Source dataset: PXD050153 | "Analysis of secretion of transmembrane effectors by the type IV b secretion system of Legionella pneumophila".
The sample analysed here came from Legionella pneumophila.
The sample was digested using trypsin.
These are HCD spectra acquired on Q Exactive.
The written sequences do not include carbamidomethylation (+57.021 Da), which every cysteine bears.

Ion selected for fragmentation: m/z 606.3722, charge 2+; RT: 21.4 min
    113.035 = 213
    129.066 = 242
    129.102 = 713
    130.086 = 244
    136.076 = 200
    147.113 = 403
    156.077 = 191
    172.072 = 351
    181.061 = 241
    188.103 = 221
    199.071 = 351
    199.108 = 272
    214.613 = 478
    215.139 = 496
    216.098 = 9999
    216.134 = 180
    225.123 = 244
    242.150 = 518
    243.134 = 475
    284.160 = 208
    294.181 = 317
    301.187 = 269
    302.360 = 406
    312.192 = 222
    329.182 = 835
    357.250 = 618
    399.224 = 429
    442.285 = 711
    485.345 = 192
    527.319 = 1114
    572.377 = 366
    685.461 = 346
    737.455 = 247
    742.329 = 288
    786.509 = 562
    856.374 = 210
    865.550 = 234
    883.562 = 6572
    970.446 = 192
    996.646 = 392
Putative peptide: TNIPTLSKPIK
Conf.: 0.99
Modifications: none
Elemental formula: C55H98N14O16
Calculated mass: 1210.7285 Da
Precursor error: +1.1 ppm
Matched intensity: 85%
Bonds covered: 8 of 10
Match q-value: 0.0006
Peak assignments: y1-H2O at 129.102 | y1-NH3 at 130.086 | y1 at 147.113 | a2 at 188.103 | b2-NH3 at 199.071 | internal-PT at 199.108 | internal-TL at 215.139 | b2 at 216.098 | internal-SK at 216.134 | internal-IPT-H2O at 294.181 | a3 at 301.187 | internal-IPT at 312.192 | b3 at 329.182 | y3 at 357.250 | internal-PTLS at 399.224 | y8(2+) at 442.285 | y4 at 485.345 | internal-PTLSK at 527.319 | y5 at 572.377 | y6 at 685.461 | y7 at 786.509 | y8-H2O at 865.550 | y8 at 883.562 | y9 at 996.646